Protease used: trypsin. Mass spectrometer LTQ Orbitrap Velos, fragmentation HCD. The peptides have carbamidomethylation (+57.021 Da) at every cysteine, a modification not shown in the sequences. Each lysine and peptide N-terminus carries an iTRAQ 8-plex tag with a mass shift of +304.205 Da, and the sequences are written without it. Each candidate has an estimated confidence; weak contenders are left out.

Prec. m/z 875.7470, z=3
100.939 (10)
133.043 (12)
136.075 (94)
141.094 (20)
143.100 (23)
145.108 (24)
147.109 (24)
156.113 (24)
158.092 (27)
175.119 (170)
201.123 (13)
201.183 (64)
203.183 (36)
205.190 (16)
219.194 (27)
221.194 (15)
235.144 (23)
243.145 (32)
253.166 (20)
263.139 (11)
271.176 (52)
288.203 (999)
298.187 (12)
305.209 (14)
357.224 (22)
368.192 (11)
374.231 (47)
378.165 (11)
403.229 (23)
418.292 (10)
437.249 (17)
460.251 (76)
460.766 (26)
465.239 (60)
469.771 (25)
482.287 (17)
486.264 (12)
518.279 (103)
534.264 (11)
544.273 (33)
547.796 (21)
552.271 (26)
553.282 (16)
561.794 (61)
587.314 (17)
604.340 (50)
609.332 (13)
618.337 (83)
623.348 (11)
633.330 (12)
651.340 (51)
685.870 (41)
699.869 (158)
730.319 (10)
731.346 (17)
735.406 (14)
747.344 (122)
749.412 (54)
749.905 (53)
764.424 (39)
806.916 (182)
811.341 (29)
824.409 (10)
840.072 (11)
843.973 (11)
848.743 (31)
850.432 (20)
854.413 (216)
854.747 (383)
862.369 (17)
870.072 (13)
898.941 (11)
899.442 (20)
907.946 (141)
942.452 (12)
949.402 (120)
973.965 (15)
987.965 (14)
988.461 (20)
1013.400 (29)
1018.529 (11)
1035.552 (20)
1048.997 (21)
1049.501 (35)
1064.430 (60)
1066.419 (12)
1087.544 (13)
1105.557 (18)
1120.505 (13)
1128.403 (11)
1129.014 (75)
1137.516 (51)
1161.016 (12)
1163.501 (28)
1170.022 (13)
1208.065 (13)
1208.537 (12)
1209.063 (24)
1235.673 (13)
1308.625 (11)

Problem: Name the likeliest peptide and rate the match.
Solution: CSVIRDSLYVDSDCTM[Oxidation]DIR
Confidence: high, 99%
Other candidates: n/a

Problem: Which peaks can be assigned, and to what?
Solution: 288.203 y2 | 854.747 p-CH4SO+++ isotope | 854.413 p-CH4SO+++ | 806.916 b11++ | 175.119 y1 | 699.869 b9++ | 907.946 b13++ | 747.344 y6-CH4SO | 949.402 y8-CH4SO | 518.279 b6++ | 136.075 imm. Y | 618.337 b8++ | 561.794 b7++ | 465.239 b1 | 1064.430 y9-CH4SO | 271.176 y2-NH3 | 651.340 b3 | 764.424 b4 | 811.341 y6 | 1013.400 y8 | 1163.501 y10-CH4SO | 158.092 y1-NH3 | 552.271 b2 | 460.766 b5++ | 235.144 int(YV-CO) | 403.229 y3 | 1035.552 b6 | 988.461 b14++ isotope | 899.442 b13-NH3++ | 850.432 b12++ | 1105.557 b7-NH3 | 862.369 y7-CH4SO | 587.314 y5-CH4SO | 437.249 a1 | 553.282 b7-NH3++ | 987.965 b14++ | 305.209 tag ion | 609.332 b8-H2O++ | 870.072 p-NH3+++ | 201.123 int(SL) | 1235.673 b8 | 633.330 b3-H2O | 486.264 y4-CH4SO | 133.043 imm. C(cam) | 1018.529 b6-NH3 | 534.264 b2-H2O | 898.941 b13-H2O++ | 623.348 a3 | 378.165 int(YVD) | 263.139 int(YV)

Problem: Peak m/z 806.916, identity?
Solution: The peak at m/z 806.916 is assigned to b11++, which represents the first 11 residues (CSVIRDSLYVD), charge 2+.

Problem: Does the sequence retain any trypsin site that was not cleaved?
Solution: 1, namely after R5.

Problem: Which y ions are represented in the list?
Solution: y1, y2, y3, y6 and y8.

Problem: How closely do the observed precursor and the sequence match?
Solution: The calculated m/z equals 875.7469; accordingly, the error equals +0.2 ppm.